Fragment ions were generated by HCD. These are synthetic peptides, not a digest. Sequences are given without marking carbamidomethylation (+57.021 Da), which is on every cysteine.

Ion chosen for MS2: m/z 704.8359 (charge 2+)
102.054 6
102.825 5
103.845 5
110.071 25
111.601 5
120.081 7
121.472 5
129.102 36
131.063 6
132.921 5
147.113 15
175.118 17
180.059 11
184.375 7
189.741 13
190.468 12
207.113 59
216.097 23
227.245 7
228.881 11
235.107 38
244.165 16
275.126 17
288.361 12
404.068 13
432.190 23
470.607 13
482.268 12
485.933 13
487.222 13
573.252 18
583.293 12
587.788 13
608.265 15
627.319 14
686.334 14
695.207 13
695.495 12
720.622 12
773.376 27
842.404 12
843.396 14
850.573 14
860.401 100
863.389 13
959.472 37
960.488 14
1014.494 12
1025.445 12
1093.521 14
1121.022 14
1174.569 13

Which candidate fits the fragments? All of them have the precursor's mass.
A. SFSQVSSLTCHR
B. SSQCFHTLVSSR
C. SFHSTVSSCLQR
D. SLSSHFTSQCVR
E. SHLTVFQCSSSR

Candidate A. Per candidate, the matched b and y ions number 9 for A, 1 for B, 4 for C, 1 for D and 2 for E.

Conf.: high, 99%
What each peak is: y1 175.118 | y4 573.252 | y5 686.334 | y6 773.376 | y7 860.401 | y8 959.472 | y10 1174.569 | y10^2 587.788 | b2 235.107 | y7-H2O 842.404 | b4-H2O 432.190 | a2 207.113 | internal SQ 216.097 | H immonium 110.071 | F immonium 120.081